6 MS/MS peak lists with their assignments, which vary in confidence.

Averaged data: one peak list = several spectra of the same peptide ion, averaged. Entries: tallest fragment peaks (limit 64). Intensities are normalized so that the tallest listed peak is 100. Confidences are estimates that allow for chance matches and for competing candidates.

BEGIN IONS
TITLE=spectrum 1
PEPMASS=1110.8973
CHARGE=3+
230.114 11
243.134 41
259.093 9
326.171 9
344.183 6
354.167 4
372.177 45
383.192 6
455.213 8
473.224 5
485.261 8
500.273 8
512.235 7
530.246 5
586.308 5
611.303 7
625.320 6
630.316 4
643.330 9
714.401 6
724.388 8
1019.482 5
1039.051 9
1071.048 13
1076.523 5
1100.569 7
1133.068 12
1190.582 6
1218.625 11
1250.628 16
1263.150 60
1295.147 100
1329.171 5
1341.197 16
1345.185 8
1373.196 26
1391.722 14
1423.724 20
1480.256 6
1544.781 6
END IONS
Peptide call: IEELTGVPIDIISTGPDRTETM[Oxidation]ILRDPFDA
Probability correct: 0.60
Fragment ions:
* 1019.482 = y18(2+)
* 1295.147 = y23(2+)
* 1373.196 = y25(2+)
* 1423.724 = y26(2+)
* 1480.256 = y27(2+)
* 1544.781 = y28(2+)
* 243.134 = b2
* 372.177 = b3
* 485.261 = b4
* 586.308 = b5
* 643.330 = b6
* 1263.150 = y23-CH4SO(2+)
* 1341.197 = y25-CH4SO(2+)
* 1391.722 = y26-CH4SO(2+)
* 354.167 = b3-H2O
* 625.320 = b6-H2O
* 724.388 = b7-H2O
* 344.183 = a3
* 259.093 = int(EE)
* 326.171 = int(PID)
* 473.224 = int(EELT)

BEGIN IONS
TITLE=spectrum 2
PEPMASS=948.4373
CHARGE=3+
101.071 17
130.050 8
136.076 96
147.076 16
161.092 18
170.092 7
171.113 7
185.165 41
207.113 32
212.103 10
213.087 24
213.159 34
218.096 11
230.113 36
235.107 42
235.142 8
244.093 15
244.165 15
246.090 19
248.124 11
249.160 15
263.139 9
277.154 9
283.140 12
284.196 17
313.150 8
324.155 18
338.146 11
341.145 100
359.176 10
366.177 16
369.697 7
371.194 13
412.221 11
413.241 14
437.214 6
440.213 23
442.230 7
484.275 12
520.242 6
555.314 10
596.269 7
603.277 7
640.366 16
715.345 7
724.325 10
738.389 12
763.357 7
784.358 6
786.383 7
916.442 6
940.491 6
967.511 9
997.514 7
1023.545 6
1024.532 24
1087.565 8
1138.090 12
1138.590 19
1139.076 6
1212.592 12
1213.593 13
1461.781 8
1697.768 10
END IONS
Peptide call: IVAEAAC[Carbamidomethyl]AEGETIHNMPGGATPDQVYAA
Probability correct: 0.90
Mods: carbamidomethylation on C7; Backbone bonds with an ion: 11 of 27
Fragment ions:
* 161.092 = y2
* 324.155 = y3
* 763.357 = y7
* 213.159 = b2
* 284.196 = b3
* 413.241 = b4
* 484.275 = b5
* 555.314 = b6
* 715.345 = b7
* 786.383 = b8
* 1697.768 = b16
* 185.165 = a2
* 212.103 = int(PGG)
* 230.113 = int(GAT)
* 283.140 = int(PGGA)
* 341.145 = int(PDQ)
* 371.194 = int(VAEA)
* 440.213 = int(PDQV)
* 603.277 = int(PDQVY)
* 101.071 = imm Q
* 136.076 = imm Y

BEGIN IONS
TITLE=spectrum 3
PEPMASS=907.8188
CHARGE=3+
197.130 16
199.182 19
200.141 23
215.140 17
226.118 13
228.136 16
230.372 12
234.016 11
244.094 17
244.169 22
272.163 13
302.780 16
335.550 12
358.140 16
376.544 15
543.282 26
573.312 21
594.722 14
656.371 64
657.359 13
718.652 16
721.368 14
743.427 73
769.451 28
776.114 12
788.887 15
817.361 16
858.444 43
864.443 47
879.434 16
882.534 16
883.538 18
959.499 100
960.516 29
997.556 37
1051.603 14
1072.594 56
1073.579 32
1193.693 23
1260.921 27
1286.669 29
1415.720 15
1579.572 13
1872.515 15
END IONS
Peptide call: KDDAIIILDPVNQDVITDGLNNGIR
Probability correct: 0.99
Mods: none; Backbone bonds with an ion: 12 of 24
Fragment ions:
* 573.312 = y5
* 743.427 = y7
* 858.444 = y8
* 959.499 = y9
* 1072.594 = y10
* 1286.669 = y12
* 543.282 = b5
* 656.371 = b6
* 769.451 = b7
* 882.534 = b8
* 997.556 = b9
* 1193.693 = b11
* 226.118 = b2-H2O
* 197.130 = int(PV)
* 200.141 = int(LN-CO)
* 215.140 = int(IT)
* 228.136 = int(LN)
* 244.094 = int(QD)
* 358.140 = int(NQD)
* 883.538 = b8 isotope
* 960.516 = y9 isotope
* 1073.579 = y10 isotope

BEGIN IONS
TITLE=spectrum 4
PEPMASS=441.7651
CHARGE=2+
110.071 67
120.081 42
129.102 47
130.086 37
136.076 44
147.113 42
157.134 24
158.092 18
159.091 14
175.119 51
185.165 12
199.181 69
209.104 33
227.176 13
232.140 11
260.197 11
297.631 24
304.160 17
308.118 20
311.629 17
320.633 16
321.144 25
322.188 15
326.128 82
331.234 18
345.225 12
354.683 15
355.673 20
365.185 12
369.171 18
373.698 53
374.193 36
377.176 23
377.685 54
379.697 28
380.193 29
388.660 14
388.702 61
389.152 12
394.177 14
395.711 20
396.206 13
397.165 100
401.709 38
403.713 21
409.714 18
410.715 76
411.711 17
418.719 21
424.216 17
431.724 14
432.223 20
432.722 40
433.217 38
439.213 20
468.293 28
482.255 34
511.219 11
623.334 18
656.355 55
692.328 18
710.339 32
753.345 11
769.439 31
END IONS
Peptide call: ILGMHAIK
Probability correct: 0.99
Mods: none; Backbone bonds with an ion: 6 of 7
Fragment ions:
* 147.113 = y1
* 260.197 = y2
* 331.234 = y3
* 468.293 = y4
* 656.355 = y6
* 769.439 = y7
* 227.176 = b2
* 623.334 = b6
* 129.102 = y1-H2O
* 130.086 = y1-NH3
* 199.181 = a2
* 322.188 = int(HAI)
* 326.128 = int(GMH)
* 397.165 = int(GMHA)
* 439.213 = int(LGMH)
* 110.071 = imm H

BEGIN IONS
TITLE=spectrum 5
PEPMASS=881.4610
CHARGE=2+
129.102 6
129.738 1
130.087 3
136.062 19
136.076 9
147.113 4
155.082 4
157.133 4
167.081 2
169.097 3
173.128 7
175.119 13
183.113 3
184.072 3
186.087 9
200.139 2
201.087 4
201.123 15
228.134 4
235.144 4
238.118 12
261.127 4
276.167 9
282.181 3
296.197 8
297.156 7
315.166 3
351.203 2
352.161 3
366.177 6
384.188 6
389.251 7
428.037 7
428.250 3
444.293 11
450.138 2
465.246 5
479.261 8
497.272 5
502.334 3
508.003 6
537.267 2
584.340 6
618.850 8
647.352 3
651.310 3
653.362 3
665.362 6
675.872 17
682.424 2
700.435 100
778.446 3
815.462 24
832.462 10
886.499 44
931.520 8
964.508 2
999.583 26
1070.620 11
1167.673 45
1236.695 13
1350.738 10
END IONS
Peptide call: ISINS[Phospho]PALADPTLITR
Probability correct: 0.99
Mods: phosphorylation on S5; Backbone bonds with an ion: 12 of 15
Fragment ions:
* 175.119 = y1
* 276.167 = y2
* 389.251 = y3
* 502.334 = y4
* 700.435 = y6
* 815.462 = y7
* 886.499 = y8
* 999.583 = y9
* 1070.620 = y10
* 1167.673 = y11
* 584.340 = y11(2+)
* 201.123 = b2
* 428.250 = b4
* 682.424 = y6-H2O
* 1236.695 = y12-H3PO4
* 618.850 = y12-H3PO4(2+)
* 1350.738 = y13-H3PO4
* 675.872 = y13-H3PO4(2+)
* 183.113 = b2-H2O
* 296.197 = b3-H2O
* 497.272 = b5-H3PO4
* 665.362 = b7-H3PO4
* 778.446 = b8-H3PO4
* 964.508 = b10-H3PO4
* 173.128 = a2
* 169.097 = int(PA)
* 200.139 = int(IN-CO)
* 228.134 = int(IN)
* 282.181 = int(PAL)
* 297.156 = int(SIN-H2O)
* 315.166 = int(SIN)
* 450.138 = int(NS[Phospho]PA)

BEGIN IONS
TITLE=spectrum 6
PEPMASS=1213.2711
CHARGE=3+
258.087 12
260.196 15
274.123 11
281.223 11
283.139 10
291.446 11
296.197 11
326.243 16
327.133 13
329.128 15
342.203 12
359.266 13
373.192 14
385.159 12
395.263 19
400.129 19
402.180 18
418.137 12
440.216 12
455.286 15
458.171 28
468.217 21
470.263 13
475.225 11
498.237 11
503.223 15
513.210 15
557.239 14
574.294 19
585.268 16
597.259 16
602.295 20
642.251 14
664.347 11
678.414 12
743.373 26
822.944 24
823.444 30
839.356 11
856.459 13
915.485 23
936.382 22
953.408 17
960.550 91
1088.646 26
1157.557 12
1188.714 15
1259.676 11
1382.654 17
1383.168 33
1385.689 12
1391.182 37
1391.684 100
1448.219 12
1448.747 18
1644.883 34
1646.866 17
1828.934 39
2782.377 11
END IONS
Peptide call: IVLEQC[Carbamidomethyl]LPN[Deamidated]QQENQNPSPC[Carbamidomethyl]AEVKPNAGYVVLK
Probability correct: 0.45
Next best: IVLEQC[Carbamidomethyl]LPNQQEN[Deamidated]QNPSPC[Carbamidomethyl]AEVKPNAGYVVLK (prob. 0.20); IVLEQC[Carbamidomethyl]LPNQQENQN[Deamidated]PSPC[Carbamidomethyl]AEVKPNAGYVVLK (prob. 0.20)
The fragments leave the site open.
Fragment ions (top candidate):
* 260.196 = y2
* 359.266 = y3
* 678.414 = y6
* 960.550 = y9
* 1088.646 = y10
* 1644.883 = y15
* 822.944 = y15(2+)
* 1828.934 = y17
* 2782.377 = y25
* 1391.684 = y25(2+)
* 1448.219 = y26(2+)
* 326.243 = b3
* 455.286 = b4
* 743.373 = b6
* 856.459 = b7
* 1382.654 = y25-H2O(2+)
* 1383.168 = y25-NH3(2+)
* 258.087 = int(PC[Carbamidomethyl])
* 274.123 = int(C[Carbamidomethyl]L)
* 283.139 = int(PNA)
* 329.128 = int(PC[Carbamidomethyl]A)
* 342.203 = int(VLE)
* 400.129 = int(EQC[Carbamidomethyl]-H2O)
* 402.180 = int(QC[Carbamidomethyl]L)
* 418.137 = int(EQC[Carbamidomethyl])
* 458.171 = int(PC[Carbamidomethyl]AE)
* 470.263 = int(VLEQ)
* 503.223 = int(PNAGY)
* 513.210 = int(PSPC[Carbamidomethyl]A)
* 557.239 = int(PC[Carbamidomethyl]AEV)
* 602.295 = int(PNAGYV)
* 642.251 = int(PSPC[Carbamidomethyl]AE)
* 823.444 = y15(2+) isotope

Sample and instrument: Species of origin: Escherichia coli. Fragmentation was done with HCD.